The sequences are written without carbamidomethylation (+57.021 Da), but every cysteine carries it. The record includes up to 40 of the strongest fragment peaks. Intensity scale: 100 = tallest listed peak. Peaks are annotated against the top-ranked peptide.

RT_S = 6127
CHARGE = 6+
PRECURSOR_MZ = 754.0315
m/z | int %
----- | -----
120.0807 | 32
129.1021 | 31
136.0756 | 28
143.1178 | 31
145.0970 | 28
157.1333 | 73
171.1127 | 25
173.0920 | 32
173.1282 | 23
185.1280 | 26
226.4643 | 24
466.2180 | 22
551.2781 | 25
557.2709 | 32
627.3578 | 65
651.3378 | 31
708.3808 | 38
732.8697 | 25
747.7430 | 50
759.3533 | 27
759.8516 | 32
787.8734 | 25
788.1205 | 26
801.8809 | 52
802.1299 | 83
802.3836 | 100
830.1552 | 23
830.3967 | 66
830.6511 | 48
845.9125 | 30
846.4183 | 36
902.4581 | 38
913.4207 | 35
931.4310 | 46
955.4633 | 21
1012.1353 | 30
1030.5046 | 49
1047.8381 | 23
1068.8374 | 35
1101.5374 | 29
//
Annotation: {"627.3578": "y5", "1101.5374": "y9", "551.2781": "y9^2+", "651.3378": "y11^2+", "732.8697": "y12^2+", "846.4183": "y14^2+", "1012.1353": "y25^3+", "1068.8374": "y27^3+", "185.1280": "b2", "830.3967": "b7", "931.4310": "b8", "466.2180": "b8^2+", "1030.5046": "b9", "913.4207": "b8-18", "557.2709": "b10-18^2+", "157.1333": "a2", "802.3836": "a7", "143.1178": "internal IG-28", "145.0970": "internal TA-28", "171.1127": "internal IG", "173.0920": "internal TA", "120.0807": "imm(F)", "136.0756": "imm(Y)"}
Rank 1: ALCDRDVTVTAIGIGDM[+15.9949]FHEKHESENLYSIACDKPQQVR (confidence 90%)
Modified residues: oxidation on M17
Molecular formula: C191H304N56O65S3
Source protein: Collagen alpha-2(VI) chain (COL6A2, P12110)
Position in protein: 746-784
Neutral mass: 4518.145 Da

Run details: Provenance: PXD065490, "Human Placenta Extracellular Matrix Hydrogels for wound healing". The analysed material came from Homo sapiens. Experimental condition: material: decellularized placental extracellular matrix. Protease: trypsin. Note that the instrument was Orbitrap Exploris 480.